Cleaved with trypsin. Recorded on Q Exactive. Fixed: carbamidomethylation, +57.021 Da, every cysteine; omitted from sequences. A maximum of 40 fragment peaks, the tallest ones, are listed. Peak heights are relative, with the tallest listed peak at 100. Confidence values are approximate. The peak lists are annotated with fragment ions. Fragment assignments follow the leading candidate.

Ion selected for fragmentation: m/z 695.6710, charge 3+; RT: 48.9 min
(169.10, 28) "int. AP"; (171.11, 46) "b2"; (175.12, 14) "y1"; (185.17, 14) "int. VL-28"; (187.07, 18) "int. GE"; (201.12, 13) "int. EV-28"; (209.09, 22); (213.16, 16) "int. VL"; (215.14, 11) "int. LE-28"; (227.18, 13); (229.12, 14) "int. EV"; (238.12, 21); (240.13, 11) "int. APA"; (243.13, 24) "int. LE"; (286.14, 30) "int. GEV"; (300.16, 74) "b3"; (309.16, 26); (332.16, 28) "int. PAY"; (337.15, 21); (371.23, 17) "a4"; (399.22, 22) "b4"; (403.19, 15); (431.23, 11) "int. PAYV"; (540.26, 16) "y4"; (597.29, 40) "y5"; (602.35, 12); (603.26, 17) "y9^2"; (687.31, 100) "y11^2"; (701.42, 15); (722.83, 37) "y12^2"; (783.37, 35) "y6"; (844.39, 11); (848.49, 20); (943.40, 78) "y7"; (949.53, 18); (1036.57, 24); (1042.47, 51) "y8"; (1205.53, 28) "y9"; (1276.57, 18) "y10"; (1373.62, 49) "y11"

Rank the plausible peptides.
LGEVLEAPAYVCWGHNNR, probability 0.99
Looks chimeric with: EPGASTFVELAAAK [z=2] - y6 602.35; y7 701.42; y8 848.49; y9 949.53; y10 1036.57